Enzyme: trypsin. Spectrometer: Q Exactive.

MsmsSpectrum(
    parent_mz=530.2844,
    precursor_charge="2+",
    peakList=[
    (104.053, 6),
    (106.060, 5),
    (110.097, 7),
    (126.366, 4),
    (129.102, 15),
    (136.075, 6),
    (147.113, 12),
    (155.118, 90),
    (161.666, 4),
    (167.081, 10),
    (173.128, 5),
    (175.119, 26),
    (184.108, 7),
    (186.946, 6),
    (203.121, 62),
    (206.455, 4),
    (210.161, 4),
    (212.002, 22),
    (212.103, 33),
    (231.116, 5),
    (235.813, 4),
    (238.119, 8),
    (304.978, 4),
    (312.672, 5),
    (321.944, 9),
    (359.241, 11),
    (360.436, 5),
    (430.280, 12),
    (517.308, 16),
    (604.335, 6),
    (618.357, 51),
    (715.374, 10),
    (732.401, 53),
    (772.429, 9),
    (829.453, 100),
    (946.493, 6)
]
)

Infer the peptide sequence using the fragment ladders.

The 2+ precursor at m/z 530.2844 corresponds to a neutral mass of 1058.554 Da.

The y ladder begins at 19.018 (water plus a proton) and is read from the C-terminus:
y1 175.119: +156.101 = R
y3 359.241: +184.122 = possibly A + L/I (order not shown)
y4 430.280: +71.039 = A
y5 517.308: +87.028 = S
y6 618.357: +101.049 = T
y7 732.401: +114.044 = N
y8 829.453: +97.052 = P
From the end of the y ladder to the whole peptide (MH+): 230.11 = possibly E + T, or M + V (order not shown)

Putting the steps together: <gap 230.11>PNTSA<gap 184.122>R. This is not a full sequence.

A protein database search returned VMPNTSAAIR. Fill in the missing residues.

230.11 = VM (calculated 230.109)
184.122 = AI (calculated 184.121)
Calculated mass 1058.554 Da; observed 1058.554 Da.

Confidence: 99%
Peak identities:
829.45 → y(8)
203.12 → a(2)
732.40 → y(7)
618.36 → y(6)
212.10 → internal-PN
175.12 → y(1)
517.31 → y(5)
430.28 → y(4)
359.24 → y(3)
715.37 → y(7)-NH3
184.11 → internal-PN-CO
104.05 → Imm-M
231.12 → b(2)